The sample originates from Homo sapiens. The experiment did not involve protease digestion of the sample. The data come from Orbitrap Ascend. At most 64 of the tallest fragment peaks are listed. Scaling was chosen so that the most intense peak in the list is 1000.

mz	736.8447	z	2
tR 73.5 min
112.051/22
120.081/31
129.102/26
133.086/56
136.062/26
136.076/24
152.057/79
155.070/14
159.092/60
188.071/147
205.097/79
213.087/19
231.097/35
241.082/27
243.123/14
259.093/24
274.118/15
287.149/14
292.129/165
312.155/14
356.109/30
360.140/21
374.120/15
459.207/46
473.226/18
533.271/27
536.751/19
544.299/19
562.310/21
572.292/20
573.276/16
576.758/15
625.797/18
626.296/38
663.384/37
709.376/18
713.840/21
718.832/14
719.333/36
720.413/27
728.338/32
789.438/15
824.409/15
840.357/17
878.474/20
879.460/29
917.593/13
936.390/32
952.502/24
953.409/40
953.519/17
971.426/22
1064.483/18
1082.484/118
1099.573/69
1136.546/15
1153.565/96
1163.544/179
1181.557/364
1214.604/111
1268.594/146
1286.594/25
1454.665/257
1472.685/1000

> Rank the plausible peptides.
EEDFYRGGKVSW
Confidence in the match: secure

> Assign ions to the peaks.
imm. F (120.081), imm. Y (136.076), imm. W (159.092), y1 (205.097), a2 (231.097), b2-H2O (241.082), b2 (259.093), y2-H2O (274.118), y2 (292.129), b3-H2O (356.109), b3 (374.120), b11-H2O^2+ (625.797), p-NH3^2+ (728.338), y7 (789.438), b6 (840.357), b8-H2O (936.390), y8 (952.502), b9-H2O (1064.483), b9 (1082.484), y9 (1099.573), a10 (1153.565), b10-H2O (1163.544), b10 (1181.557), y10 (1214.604), b11 (1268.594), p (1472.685)

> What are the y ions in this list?
y1, y2, y7, y8, y9 and y10.

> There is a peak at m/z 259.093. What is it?
Ion: b2. m/z: 259.093. Corresponds to the first 2 residues (EE), charge 1+.